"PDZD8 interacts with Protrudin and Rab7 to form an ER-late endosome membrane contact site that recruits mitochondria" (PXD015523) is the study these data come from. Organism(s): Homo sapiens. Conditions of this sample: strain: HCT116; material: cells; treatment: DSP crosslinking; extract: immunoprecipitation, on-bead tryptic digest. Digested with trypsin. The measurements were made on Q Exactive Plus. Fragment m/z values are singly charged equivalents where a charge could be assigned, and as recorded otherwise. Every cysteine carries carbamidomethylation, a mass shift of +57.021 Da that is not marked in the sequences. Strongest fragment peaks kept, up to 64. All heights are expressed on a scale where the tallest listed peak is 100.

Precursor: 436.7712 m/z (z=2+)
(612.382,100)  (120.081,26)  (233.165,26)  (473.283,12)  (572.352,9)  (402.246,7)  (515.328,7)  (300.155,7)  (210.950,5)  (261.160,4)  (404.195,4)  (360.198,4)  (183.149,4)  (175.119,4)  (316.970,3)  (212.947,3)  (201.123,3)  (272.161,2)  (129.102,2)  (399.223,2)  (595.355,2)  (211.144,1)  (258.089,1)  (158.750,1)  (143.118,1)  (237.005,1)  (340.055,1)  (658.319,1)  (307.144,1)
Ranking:
  FLPLNIR (98%)
Monoisotopic mass: 871.5280 Da
Matched intensity: 74%
Cleavages seen: 4 of 6
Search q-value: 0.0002
Protein: E3 ubiquitin-protein ligase RBBP6 (RBBP6, Q7Z6E9)
Residues: 865-871
Protein's organism: Homo sapiens
Residues the ladder does not order: F1-L2, N5-I6
Assignments: 120.081 [immonium F], 175.119 [y1], 183.149 [int. LP-CO], 211.144 [int. LP], 233.165 [a2], 261.160 [b2], 402.246 [y3], 515.328 [y4], 595.355 [y5-NH3], 612.382 [y5]